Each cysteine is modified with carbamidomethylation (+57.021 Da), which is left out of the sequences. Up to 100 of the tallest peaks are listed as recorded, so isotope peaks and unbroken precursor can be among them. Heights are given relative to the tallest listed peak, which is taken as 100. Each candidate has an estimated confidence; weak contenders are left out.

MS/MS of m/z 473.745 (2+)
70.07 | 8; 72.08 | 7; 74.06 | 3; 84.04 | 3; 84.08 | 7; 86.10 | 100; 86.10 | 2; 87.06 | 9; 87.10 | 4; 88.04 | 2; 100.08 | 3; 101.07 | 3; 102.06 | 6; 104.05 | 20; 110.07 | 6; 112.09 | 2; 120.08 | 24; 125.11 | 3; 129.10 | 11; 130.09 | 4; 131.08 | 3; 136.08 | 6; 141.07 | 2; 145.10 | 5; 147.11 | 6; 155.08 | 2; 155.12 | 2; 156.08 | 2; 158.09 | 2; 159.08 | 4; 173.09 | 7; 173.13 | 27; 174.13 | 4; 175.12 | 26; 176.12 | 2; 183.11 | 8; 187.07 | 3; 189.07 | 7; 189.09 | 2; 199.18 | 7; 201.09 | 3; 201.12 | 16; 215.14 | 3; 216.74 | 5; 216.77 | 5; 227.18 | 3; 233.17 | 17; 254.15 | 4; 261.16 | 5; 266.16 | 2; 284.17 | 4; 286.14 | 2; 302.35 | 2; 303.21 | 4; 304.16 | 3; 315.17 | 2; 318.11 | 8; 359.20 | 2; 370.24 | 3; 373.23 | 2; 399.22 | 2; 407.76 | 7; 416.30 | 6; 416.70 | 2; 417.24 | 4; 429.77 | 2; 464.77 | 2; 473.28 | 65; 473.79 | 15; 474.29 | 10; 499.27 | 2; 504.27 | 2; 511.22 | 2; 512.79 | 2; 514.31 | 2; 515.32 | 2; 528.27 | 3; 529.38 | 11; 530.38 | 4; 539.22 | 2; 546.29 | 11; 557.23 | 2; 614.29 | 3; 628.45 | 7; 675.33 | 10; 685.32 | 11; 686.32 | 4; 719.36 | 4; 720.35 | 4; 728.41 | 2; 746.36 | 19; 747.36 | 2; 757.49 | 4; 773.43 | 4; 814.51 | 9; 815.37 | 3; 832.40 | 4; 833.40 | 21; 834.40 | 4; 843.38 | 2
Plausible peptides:
1. LSAEEIER, 0.99
Theoretical neutral mass: 945.4767 Da
Share of listed intensity explained: 42%
Backbone bonds with an ion: 7 of 7
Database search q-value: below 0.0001
Precursor neutral mass: 945.475 Da
Ion assignments:
84.04,imm E-H2O
86.10,imm L/I
87.10,imm L/I iso1
102.06,imm E
112.09,imm R-NH3
131.08,internal SA-CO
141.07,internal SA-H2O
158.09,y1-NH3
159.08,internal SA
173.09,internal AE-CO
173.13,a2
174.13,a2 iso1
175.12,y1
176.12,y1 iso1
183.11,b2-H2O
201.09,internal AE
201.12,b2
254.15,b3-H2O
304.16,y2
417.24,y3
528.27,y4-H2O
546.29,y4
675.33,y5
746.36,y6
747.36,y6 iso1
833.40,y7
834.40,y7 iso1

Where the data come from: The sample derives from Giardia duodenalis assemblage B. Experimental condition: strain: WBC6; material: trophozoites; genotype: wild type (untransfected); medium: modified TYI-S-33. Digest: trypsin. These are HCD spectra acquired on Q Exactive HF.